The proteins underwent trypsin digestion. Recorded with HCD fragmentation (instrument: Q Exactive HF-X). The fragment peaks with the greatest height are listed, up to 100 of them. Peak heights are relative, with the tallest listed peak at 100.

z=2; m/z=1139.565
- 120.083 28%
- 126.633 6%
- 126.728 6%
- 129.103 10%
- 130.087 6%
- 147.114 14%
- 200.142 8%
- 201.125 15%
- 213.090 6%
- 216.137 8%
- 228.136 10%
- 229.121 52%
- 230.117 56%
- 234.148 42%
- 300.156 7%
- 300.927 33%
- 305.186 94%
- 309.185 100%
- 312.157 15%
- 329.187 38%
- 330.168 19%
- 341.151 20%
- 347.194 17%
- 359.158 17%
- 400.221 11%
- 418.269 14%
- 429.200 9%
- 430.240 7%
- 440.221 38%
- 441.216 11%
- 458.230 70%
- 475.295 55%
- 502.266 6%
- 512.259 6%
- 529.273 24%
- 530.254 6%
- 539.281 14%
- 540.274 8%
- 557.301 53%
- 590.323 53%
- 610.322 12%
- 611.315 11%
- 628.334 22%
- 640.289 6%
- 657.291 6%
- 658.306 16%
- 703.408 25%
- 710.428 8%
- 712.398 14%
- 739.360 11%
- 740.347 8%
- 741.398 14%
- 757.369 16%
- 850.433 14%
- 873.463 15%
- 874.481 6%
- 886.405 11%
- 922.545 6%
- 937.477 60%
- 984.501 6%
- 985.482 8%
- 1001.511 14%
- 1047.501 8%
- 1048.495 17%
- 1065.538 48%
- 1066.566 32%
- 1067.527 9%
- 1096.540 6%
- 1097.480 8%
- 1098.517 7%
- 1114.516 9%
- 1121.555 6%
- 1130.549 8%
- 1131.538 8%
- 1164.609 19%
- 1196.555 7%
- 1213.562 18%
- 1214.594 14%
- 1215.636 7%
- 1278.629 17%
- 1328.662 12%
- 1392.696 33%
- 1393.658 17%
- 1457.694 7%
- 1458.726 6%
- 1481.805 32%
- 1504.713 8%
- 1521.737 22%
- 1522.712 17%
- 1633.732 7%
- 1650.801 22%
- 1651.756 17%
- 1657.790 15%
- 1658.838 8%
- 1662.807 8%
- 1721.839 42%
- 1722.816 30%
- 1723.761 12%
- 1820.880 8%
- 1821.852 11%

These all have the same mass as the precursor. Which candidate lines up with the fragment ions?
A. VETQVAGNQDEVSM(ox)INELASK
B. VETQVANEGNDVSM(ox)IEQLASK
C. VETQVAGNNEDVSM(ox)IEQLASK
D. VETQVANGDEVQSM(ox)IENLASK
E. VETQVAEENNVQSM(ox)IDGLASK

Candidate E: VETQVAEENNVQSM(ox)IDGLASK. Matched b and y ions: 11 for A, 10 for B, 11 for C, 11 for D and 21 for E.

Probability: 99%
Interpreted peaks: y1 at 147.114, y2 at 234.148, y3 at 305.186, y4 at 418.269, y5 at 475.295, y6 at 590.323, y7 at 703.408, y8 at 850.433, y9 at 937.477, y10 at 1065.538, y11 at 1164.609, y13 at 1392.696, y14 at 1521.737, y15 at 1650.801, y16 at 1721.839, y17 at 1820.880, b2 at 229.121, b3 at 330.168, b4 at 458.230, b5 at 557.301, b6 at 628.334, b7 at 757.369, b10 at 1114.516, y1-H2O at 129.103, y1-NH3 at 130.087, y2-H2O at 216.137, y10-NH3 at 1048.495, y14-NH3 at 1504.713, y15-NH3 at 1633.732, b3-H2O at 312.157, b4-H2O at 440.221, b5-H2O at 539.281, b5-NH3 at 540.274, b6-H2O at 610.322, b6-NH3 at 611.315, b7-H2O at 739.360, b7-NH3 at 740.347, b10-NH3 at 1097.480, b11-NH3 at 1196.555, a2 at 201.125, precursor-H2O^2 at 1130.549, QV-CO internal at 200.142, QV internal at 228.136, TQ internal at 230.117, TQV internal at 329.187, ETQ-H2O internal at 341.151, ETQ internal at 359.158, TQVA internal at 400.221